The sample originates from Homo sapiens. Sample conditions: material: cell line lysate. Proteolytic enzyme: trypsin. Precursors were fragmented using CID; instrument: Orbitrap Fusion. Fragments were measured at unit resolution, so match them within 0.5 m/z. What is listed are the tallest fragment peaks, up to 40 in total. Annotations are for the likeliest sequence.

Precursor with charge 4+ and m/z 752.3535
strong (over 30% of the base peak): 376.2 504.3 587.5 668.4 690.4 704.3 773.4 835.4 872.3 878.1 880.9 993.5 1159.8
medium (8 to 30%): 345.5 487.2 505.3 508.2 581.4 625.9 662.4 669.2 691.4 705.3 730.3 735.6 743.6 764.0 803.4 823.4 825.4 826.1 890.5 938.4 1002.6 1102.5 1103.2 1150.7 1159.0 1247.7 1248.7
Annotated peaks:
- y1, 376.2
- y2, 504.3
- y3, 690.4
- y12^2, 880.9
- y14^2, 1002.6
- y16^2, 1102.5
- b2, 508.2
- b4, 704.3
- b5, 803.4
- b6, 890.5
- b9, 1247.7
- b18^2, 1159.0
- y2-NH3, 487.2
- b13-H2O^2, 878.1
- y2 M+1, 505.3
- y3 M+1, 691.4
- b4 M+1, 705.3
- b9 M+1, 1248.7
Likeliest peptide: (tmt)-DYPVVSIEDPFDQDDWGAWQK(tmt), carrying a calcium ion in place of two protons (+37.947 Da) at an undetermined site
Posterior probability: 90%
Protein: Alpha-enolase (ENO1, P06733) | Species: Homo sapiens | Measured neutral mass: 3005.385 Da